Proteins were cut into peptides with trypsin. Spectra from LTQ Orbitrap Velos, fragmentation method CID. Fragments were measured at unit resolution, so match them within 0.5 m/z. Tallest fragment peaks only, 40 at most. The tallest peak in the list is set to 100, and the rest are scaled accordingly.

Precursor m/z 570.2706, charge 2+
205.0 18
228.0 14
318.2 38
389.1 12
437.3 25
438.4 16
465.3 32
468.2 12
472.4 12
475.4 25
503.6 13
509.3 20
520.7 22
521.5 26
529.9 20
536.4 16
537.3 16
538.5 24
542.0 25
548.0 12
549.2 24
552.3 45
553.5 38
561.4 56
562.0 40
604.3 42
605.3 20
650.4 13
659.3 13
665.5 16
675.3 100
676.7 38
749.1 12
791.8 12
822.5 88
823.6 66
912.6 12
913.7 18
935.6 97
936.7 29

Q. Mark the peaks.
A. 675.3 (y6); 935.6 (y8); 822.5 (y7); 561.4 (p-H2O(2+)); 604.3 (y5); 318.2 (b3); 465.3 (b4); 936.7 (y8 iso1); 437.3 (a4); 475.4 (y4); 542.0 (y9(2+)); 605.3 (y5 iso1); 205.0 (b2); 536.4 (b5); 468.2 (y8(2+))

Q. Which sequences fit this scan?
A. GM(+15.99)LFAEEQAK
Match probability: 0.99

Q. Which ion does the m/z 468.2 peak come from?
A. m/z 468.2 is assigned as y8(2+), that is, the last 8 residues (LFAEEQAK), charge 2+.

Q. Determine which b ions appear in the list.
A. b2, b3, b4 and b5.

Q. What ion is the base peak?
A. The annotation at m/z 675.3 is y6, which stands for the last 6 residues (AEEQAK), charge 1+.